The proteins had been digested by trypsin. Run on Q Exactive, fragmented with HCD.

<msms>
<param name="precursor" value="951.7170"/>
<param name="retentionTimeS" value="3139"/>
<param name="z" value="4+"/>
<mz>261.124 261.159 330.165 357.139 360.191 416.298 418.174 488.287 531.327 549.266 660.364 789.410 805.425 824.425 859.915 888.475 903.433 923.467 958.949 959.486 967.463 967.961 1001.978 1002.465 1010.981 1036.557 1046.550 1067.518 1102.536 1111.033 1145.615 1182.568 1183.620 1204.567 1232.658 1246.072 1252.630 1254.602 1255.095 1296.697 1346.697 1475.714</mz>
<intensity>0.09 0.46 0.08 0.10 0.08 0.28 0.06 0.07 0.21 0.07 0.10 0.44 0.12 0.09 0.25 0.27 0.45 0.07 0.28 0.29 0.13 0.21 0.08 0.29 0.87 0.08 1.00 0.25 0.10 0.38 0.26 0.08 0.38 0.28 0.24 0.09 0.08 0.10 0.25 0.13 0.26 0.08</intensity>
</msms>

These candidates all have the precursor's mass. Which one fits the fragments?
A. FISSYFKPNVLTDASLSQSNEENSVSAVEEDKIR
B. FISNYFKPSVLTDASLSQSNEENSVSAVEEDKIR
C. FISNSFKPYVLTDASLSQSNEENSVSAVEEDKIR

FISNSFKPYVLTDASLSQSNEENSVSAVEEDKIR, choice C.

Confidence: confident, 99%
Peak assignments: y3 (416.298); y4 (531.327); y5 (660.364); y6 (789.410); y7 (888.475); y9 (1046.550); y10 (1145.615); y11 (1232.658); y12 (1346.697); y13 (1475.714); y15^2+ (859.915); y16^2+ (903.433); y17^2+ (967.463); y18^2+ (1010.981); y19^2+ (1067.518); y20^2+ (1111.033); y23^2+ (1254.602); b2 (261.159); b5 (549.266); b7 (824.425); b10 (1183.620); b11 (1296.697); y17-NH3^2+ (958.949); y18-H2O^2+ (1001.978); y18-NH3^2+ (1002.465); y20-NH3^2+ (1102.536); y23-NH3^2+ (1246.072); int PY (261.124); int LTD (330.165); int PYV (360.191); int KPYV (488.287); y17^2+ 13C (967.961); y23^2+ 13C (1255.095)